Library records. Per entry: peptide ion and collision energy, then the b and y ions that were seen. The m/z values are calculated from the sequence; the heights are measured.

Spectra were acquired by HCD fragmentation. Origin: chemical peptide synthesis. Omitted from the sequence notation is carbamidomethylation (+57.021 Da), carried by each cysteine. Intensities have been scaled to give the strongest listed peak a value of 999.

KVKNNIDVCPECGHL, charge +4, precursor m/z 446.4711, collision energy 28
132.102 100 y1
228.171 70 b2
243.610 50 y4²⁺
269.161 290 y2
326.182 210 y3
349.221 40 b6²⁺
356.658 789 y6²⁺
406.735 869 b7²⁺
436.673 20 y7²⁺
456.269 999 b8²⁺
486.213 999 y4
536.284 450 b9²⁺
584.352 40 b5
584.811 30 b10²⁺
615.255 190 y5
649.332 30 b11²⁺
697.436 50 b6
712.308 819 y6
714.306 70 y12²⁺
812.462 150 b7
911.531 70 b8

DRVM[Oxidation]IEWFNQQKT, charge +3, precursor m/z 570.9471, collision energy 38
120.066 165 y1
248.160 206 y2
259.623 247 b4²⁺
272.135 134 b2
371.204 340 b3
376.219 103 y3
383.198 21 y6²⁺
473.726 41 b7²⁺
504.278 62 y4
518.239 999 b4
618.321 258 y5
631.323 484 b5
760.366 741 b6
765.389 237 y6
946.445 165 b7
951.468 124 y7
1093.514 31 b8

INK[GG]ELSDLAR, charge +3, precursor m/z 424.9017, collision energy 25
175.119 60 y1
180.124 20 y3²⁺
228.134 110 b2
235.640 10 b3²⁺
237.637 20 y4²⁺
246.156 200 y2
281.153 70 y5²⁺
300.161 60 b4²⁺
337.695 20 y6²⁺
356.703 30 b5²⁺
359.240 390 y3
400.219 50 b6²⁺
457.733 10 b7²⁺
470.272 40 b3
474.267 529 y4
523.285 240 y8²⁺
561.299 999 y5
580.307 240 y9²⁺
599.315 240 b4
674.383 240 y6
712.399 60 b5
799.431 10 b6
803.426 170 y7
914.458 30 b7

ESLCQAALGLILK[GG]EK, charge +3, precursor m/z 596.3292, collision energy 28
147.113 90 y1
217.082 50 b2
276.155 120 y2
316.192 40 y4²⁺
372.734 150 y5²⁺
429.276 30 y6²⁺
457.787 80 y7²⁺
514.329 80 y8²⁺
518.293 450 y3
585.366 100 y10²⁺
618.255 40 b5
631.377 999 y4
649.396 110 y11²⁺
689.292 100 b6
729.411 320 y12²⁺
744.461 639 y5
760.329 250 b7
785.953 90 y13²⁺
829.469 40 y14²⁺
857.545 150 y6
914.567 559 y7
930.435 290 b9
1027.651 170 y8
1043.519 150 b10
1098.688 80 y9

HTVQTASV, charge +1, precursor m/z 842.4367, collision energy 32
205.118 50 y2
239.114 999 b2
338.182 889 b3
377.203 60 y4
466.241 410 b4
505.262 80 y5
567.289 160 b5
604.330 40 y6
638.326 180 b6
725.358 80 b7